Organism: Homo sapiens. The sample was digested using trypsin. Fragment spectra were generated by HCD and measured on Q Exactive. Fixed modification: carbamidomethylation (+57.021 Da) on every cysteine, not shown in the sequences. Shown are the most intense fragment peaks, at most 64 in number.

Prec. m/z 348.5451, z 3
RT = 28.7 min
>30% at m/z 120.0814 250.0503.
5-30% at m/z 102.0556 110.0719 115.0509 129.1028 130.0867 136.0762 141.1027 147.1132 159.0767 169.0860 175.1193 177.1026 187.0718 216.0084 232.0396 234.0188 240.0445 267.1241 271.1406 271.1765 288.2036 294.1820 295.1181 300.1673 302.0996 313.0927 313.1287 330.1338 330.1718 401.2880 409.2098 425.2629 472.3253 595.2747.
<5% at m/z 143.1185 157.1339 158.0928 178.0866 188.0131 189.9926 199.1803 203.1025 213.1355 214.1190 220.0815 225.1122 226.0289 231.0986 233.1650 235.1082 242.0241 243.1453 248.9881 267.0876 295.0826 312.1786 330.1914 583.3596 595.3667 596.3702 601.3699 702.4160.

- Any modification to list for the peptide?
  Reportable modification: yes; a diglycine remnant of ubiquitin on K2.

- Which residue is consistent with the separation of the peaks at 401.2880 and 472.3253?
  The gap is 71.0373, which matches alanine (A), residue mass 71.0371.

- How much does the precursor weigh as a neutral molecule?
  It comes to 1042.613 Da, via (m/z − 1.00728) × 3.

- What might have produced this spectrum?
  VK(+114.04)TEALIR
Probability: 99%

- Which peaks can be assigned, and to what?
  - imm E, 102.0556
- y1-NH3, 158.0928
- y1, 175.1193
- y2-NH3, 271.1765
- y2, 288.2036
- y3, 401.2880
- y4, 472.3253
- y5-H2O, 583.3596
- y5, 601.3699
- y6, 702.4160

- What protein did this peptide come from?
  PI-PLC X domain-containing protein 1 (PLCXD1, Q9NUJ7), residues 226 to 233.

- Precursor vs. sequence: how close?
  Calculated m/z 348.5451 implies an error of 0.0 ppm.

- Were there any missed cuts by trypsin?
  Count: 0.